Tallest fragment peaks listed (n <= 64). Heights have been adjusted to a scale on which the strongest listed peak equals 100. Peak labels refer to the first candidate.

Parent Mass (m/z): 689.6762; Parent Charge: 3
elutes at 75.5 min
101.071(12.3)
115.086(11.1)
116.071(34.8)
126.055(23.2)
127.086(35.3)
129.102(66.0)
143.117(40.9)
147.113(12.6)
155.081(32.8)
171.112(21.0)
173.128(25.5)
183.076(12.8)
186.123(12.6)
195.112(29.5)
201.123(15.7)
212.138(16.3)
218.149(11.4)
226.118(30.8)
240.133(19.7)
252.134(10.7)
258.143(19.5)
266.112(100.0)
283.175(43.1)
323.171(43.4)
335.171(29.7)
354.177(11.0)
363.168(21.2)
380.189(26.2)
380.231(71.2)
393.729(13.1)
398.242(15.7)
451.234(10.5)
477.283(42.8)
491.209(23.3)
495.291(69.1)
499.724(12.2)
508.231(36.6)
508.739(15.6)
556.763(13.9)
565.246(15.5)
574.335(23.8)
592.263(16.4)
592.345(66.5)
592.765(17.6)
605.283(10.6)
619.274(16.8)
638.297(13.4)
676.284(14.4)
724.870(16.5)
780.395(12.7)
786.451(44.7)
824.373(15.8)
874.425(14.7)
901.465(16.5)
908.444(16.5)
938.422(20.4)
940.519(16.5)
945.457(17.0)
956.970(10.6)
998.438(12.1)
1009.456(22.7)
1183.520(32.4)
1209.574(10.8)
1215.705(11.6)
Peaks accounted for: none
Shortlist: none found
Precursor neutral mass: 2066.007 Da

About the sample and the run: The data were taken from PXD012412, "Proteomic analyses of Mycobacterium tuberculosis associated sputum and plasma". Organisms in this study: Mycobacterium tuberculosis and Homo sapiens. Experimental condition: extract: FASP tryptic digest. Enzyme: trypsin. Measured on Q Exactive (HCD).